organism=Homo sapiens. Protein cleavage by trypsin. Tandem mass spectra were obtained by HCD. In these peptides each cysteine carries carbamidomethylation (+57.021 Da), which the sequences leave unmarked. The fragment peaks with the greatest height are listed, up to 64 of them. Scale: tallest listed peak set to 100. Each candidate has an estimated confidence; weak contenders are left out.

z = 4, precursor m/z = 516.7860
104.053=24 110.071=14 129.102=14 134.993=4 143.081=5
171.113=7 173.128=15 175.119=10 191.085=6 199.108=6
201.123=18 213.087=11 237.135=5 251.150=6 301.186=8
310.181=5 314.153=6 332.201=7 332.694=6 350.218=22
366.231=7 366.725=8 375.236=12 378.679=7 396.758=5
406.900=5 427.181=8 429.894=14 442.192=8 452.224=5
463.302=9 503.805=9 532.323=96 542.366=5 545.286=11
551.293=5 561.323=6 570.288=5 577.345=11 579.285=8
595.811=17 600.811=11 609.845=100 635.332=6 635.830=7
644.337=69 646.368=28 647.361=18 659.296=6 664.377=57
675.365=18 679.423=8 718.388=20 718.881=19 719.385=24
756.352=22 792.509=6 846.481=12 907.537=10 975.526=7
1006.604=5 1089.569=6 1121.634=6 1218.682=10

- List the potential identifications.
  {"IVHINSIPTNEKADPFLR": 0.99}

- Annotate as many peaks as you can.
  y1 +R 175.119 | y4 +PFL 532.323 | y6 +AD 718.388 | y7 +K 846.481 | y8 +E 975.526 | y9 +N 1089.569 | y9²⁺ 545.286 | y10²⁺ +T 595.811 | y11²⁺ +P 644.337 | y11³⁺ 429.894 | b3 +IVH 350.218 | b4 +I 463.302 | b5 +N 577.345 | b6 +S 664.377 | b6²⁺ 332.694 | y11-H2O²⁺ 635.332 | y11-NH3²⁺ 635.830 | b6-H2O 646.368 | int(PT-CO) 171.113 | int(SI-CO) 173.128 | int(PT) 199.108 | int(SI) 201.123 | int(DP) 213.087 | int(VH) 237.135 | int(HI) 251.150 | int(PTNE) 442.192 | int(HINS) 452.224 | int(PTNEK) 570.288 | Imm-H 110.071

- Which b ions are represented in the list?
  b3, b4, b5 and b6.

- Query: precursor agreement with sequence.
  Expected m/z 516.7864; deviation -0.7 ppm.